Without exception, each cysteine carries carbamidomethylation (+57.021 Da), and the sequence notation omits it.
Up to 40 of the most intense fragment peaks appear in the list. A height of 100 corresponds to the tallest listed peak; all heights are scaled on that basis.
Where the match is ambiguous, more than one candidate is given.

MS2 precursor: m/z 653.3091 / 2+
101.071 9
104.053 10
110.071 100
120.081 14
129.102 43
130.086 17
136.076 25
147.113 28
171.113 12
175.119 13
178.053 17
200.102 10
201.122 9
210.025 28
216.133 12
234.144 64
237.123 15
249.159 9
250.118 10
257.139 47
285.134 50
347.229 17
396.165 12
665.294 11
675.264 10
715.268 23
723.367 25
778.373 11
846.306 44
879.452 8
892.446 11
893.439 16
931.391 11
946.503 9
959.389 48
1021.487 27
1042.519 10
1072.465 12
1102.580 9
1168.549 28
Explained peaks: 147.113 = y1 +K | 234.144 = y2 +S | 347.229 = y3 +I | 892.446 = y8 | 1021.487 = y9 +E | 1168.549 = y10 +F | 285.134 = b2 +HF | 715.268 = b6 | 846.306 = b7 +M | 959.389 = b8 +L | 1072.465 = b9 +I | 129.102 = y1-18 | 130.086 = y1-17 | 216.133 = y2-18 | 396.165 = b3-18 | 257.139 = a2 | 931.391 = a8 | 201.122 = internal IS | 104.053 = immonium M | 110.071 = immonium H | 120.081 = immonium F
ID: HFEADDMLISK, 99%
PTMs: none; Molecular formula: C57H88N14O19S; Calculated monoisotopic mass: 1304.6071 Da; Precursor mass error: -2.6 ppm; Precursor neutral mass: 1304.604 Da; Stretches of unproven order: A4-D6

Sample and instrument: The sample is from Drosophila melanogaster. The sample was digested using trypsin. Measurements were performed with Q Exactive as the instrument.